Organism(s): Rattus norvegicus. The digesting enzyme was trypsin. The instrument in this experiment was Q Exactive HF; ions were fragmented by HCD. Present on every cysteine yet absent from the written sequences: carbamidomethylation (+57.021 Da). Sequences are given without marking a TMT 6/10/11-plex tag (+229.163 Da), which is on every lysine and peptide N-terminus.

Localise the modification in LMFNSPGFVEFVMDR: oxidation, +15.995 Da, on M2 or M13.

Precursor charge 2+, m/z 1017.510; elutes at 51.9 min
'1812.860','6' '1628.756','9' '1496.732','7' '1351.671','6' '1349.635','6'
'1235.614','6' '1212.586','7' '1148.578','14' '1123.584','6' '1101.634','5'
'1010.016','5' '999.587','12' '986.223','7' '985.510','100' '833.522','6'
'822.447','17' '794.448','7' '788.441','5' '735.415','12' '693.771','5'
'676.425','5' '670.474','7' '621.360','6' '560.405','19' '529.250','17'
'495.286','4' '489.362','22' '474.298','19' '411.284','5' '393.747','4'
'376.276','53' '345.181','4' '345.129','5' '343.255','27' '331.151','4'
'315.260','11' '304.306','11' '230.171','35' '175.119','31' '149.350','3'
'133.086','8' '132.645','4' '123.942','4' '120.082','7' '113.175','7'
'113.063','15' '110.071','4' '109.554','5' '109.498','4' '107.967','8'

Modification at M13 explains b2 at 474.298, b4 at 735.415 and b5 at 822.447; modification at M2 does not. So it is M13: LMFNSPGFVEFVM[+15.9949]DR.

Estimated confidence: 0.99
Fragment matches: 175.119 = y1, 1212.586 = y10, 343.255 = b1, 474.298 = b2, 621.360 = b3, 735.415 = b4, 822.447 = b5, 1123.584 = b8, 1351.671 = b10, 1148.578 = y10-CH4SO, 1235.614 = y11-CH4SO, 315.260 = a1, 794.448 = a5, 985.510 = precursor-CH4SO++, 120.082 = imm F, 230.171 = tag ion